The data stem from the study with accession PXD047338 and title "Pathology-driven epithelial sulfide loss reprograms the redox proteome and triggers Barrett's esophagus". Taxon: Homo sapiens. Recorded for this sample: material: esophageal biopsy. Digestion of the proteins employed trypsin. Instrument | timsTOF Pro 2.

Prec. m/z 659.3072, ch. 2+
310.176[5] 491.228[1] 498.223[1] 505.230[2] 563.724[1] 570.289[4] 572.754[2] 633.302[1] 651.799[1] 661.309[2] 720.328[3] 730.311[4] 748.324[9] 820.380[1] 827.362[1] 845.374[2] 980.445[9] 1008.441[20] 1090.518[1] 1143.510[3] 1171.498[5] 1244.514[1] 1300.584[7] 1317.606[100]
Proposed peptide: PERDYSPYYK, secure, 99%
Mass error: -2.9 ppm; Cleavages seen: 5 of 9; Protein match: Keratin, type I cytoskeletal 13 (KRT13, P13646); Protein positions: 148-157; Protein's organism: Homo sapiens; Precursor neutral mass: 1316.600 Da; Termini: one end was not made by the enzyme
Peak annotations:
ion	m/z
y2	310.18
b4	498.22
y4	570.29
a6	720.33
b6-H2O	730.31
b6	748.32
y6	820.38
b7-H2O	827.36
b7	845.37
a8	980.45
b8	1008.44
a9	1143.51
b9	1171.50
p	1317.61